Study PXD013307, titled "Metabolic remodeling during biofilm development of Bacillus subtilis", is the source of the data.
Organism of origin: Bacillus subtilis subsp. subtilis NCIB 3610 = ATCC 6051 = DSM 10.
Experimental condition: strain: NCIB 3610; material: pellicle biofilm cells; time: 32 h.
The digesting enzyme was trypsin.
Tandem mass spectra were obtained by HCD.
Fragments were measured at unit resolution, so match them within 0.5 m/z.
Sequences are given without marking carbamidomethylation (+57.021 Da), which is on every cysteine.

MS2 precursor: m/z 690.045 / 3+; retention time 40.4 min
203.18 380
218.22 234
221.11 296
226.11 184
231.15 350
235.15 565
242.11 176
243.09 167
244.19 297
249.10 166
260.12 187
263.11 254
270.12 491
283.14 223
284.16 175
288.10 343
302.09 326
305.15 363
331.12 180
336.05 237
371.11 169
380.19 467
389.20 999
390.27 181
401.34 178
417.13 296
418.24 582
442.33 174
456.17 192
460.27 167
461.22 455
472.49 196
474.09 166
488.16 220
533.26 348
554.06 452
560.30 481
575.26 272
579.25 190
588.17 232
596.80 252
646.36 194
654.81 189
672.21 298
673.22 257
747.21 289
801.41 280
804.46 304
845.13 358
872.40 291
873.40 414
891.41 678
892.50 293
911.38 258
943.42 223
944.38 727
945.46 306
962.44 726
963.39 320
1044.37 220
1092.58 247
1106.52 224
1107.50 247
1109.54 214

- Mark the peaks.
  461.22	y4
231.15	y4 2+
560.30	y5
801.41	y7
401.34	y7 2+
872.40	y8
943.42	y9
472.49	y9 2+
579.25	y11 2+
747.21	y14 2+
845.13	y16 2+
380.19	b3
911.38	b8
456.17	b8 2+
804.46	b15 2+
1107.50	b10-H2O

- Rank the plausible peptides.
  {"IEHPVYGDLTAAIQVGTRK": 0.99}

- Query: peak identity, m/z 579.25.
  The ion y11 2+ gives the peak at m/z 579.25; it corresponds to the last 11 residues (LTAAIQVGTRK), charge 2+.